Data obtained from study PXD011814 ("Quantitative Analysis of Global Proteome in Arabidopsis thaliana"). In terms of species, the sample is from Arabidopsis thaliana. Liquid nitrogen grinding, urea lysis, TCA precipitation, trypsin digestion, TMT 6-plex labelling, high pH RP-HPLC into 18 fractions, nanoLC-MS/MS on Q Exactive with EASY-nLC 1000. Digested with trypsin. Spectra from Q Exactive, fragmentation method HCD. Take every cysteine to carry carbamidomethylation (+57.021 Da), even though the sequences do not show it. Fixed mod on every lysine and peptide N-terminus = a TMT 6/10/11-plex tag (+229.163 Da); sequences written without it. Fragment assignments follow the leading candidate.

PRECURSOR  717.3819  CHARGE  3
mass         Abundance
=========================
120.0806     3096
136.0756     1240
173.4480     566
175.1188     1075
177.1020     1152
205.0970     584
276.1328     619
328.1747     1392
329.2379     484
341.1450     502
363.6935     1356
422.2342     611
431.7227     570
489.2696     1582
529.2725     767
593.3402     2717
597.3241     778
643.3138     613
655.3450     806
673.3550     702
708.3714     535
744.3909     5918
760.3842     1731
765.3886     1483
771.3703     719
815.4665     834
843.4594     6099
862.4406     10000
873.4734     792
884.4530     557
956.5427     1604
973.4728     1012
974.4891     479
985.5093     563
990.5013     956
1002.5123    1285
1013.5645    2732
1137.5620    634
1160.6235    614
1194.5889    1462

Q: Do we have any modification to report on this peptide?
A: No reportable modification.

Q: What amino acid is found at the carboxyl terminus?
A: Arginine [R].

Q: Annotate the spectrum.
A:
175.12	y1
593.34	y5
708.37	y6
765.39	y7
862.44	y8
431.72	y8++
990.50	y9
1137.56	y10
1194.59	y11
329.24	b1
489.27	b2
673.36	b4
744.39	b5
843.46	b6
956.54	b7
1013.56	b8
1160.62	b9
973.47	y9-NH3
655.35	b4-H2O
815.47	a6
177.10	int(GF-CO)
205.10	int(GF)
276.13	int(FQ)
341.15	int(PGDA)
120.08	immonium F

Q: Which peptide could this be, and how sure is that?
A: VCPSAVLGFQPGDAFTVR
Certainty: confident, 99%